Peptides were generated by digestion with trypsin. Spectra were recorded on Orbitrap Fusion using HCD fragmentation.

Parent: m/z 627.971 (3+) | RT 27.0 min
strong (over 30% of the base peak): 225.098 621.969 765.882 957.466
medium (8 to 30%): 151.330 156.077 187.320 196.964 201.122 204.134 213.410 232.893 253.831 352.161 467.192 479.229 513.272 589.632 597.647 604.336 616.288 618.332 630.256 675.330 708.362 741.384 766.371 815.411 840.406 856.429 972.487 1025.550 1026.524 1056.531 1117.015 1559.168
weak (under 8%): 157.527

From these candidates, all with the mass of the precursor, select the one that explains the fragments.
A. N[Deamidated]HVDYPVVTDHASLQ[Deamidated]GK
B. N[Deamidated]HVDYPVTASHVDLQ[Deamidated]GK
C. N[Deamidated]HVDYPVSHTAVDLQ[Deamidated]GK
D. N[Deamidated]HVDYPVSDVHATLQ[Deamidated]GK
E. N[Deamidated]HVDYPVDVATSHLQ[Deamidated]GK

Option A, N[Deamidated]HVDYPVVTDHASLQ[Deamidated]GK. The number of matched b and y ions is 13 for A, 8 for B, 8 for C, 8 for D and 8 for E.

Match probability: 98%
Labelled peaks: 621.969 precursor-H2O 3+; 765.882 y14 2+; 957.466 y9; 225.098 a2; 815.411 y15 2+; 630.256 b5; 1056.531 y10; 204.134 y2; 589.632 y16 3+; 766.371 b14-H2O 2+; 741.384 y7; 708.362 y13 2+; 604.336 y6; 856.429 y8; 352.161 b3; 467.192 b4; 479.229 y9 2+; 201.122 int VT